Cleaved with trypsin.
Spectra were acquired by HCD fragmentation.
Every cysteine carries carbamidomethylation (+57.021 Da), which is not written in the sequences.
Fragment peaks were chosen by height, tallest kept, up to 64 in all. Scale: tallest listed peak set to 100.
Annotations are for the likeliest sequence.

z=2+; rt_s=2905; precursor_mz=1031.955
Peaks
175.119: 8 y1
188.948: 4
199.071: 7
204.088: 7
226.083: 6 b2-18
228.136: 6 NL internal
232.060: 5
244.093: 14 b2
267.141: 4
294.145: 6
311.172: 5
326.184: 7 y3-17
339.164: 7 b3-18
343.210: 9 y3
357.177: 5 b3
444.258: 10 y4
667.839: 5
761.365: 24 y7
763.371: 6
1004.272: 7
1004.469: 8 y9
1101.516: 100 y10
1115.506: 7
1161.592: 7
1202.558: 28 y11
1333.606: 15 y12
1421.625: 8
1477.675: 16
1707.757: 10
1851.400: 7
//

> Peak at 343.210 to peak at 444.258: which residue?
The difference is 101.048, which corresponds to threonine (T), residue mass 101.048.

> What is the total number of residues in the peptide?
It has 19 residues.

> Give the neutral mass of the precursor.
The neutral mass is 2061.895 Da, from (m/z − 1.00728) × 2.

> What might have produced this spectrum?
ENLNDGSMTPGWGMETPAR, 99%

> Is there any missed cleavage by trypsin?
Count: 0.

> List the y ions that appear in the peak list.
y1, y3, y4, y7, y9, y10, y11 and y12.